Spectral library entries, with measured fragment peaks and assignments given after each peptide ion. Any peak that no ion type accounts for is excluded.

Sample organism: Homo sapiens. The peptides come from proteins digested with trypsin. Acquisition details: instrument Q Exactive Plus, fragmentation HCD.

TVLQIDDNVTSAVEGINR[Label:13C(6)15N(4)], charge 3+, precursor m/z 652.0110
159.08	7	int. SA
171.11	9	int. AV
173.13	100	a2
185.13	25	y1
201.12	76	b2
229.12	9	int. ID
230.08	7	int. DN
242.15	35	int. LQ
299.17	11	y2
314.21	20	b3
345.10	10	int. DDN
412.26	8	y3
442.27	21	b4
469.28	92	y4
555.35	14	b5
580.30	12	y5-H2O
598.32	94	y5
697.39	74	y6
768.43	45	y7
785.41	11	b7
855.46	94	y8
882.43	16	b8-NH3
899.45	38	b8
938.49	9	y9-H2O
956.51	84	y9
998.52	15	b9
Confidence: secure

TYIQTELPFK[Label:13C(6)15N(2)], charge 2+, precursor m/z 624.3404
136.08	13	immonium Y
137.12	2	y1-H2O
155.13	6	y1
217.13	6	int. PF-CO
230.11	3	int. QT
237.12	100	a2
242.15	7	int. IQ
245.13	6	int. PF
265.12	40	b2
302.20	6	y2
341.14	2	int. QTE-H2O
343.20	2	int. IQT
344.18	2	int. TEL
359.16	3	int. QTE
378.20	2	b3
381.24	2	y3-H2O
399.25	46	y3
426.74	3	y7-H2O++
427.23	1	y7-NH3++
472.24	5	int. IQTE
512.33	10	y4
641.38	4	y5
742.42	19	y6
852.47	6	y7-H2O
853.46	13	y7-NH3
870.48	19	y7
983.57	19	y8
Confidence: secure

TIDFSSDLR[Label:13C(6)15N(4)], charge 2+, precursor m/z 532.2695
120.08	4	immonium F
185.13	5	y1
187.14	100	a2
201.12	2	int. ID-CO
215.14	15	b2
229.12	2	int. ID
235.11	3	int. FS
263.10	1	int. DF
290.10	1	int. SSD
298.21	24	y2
330.17	5	b3
500.27	2	y4
587.30	9	y5
716.36	1	y6-H2O
734.37	15	y6
831.38	3	y7-H2O
849.40	52	y7
Confidence: secure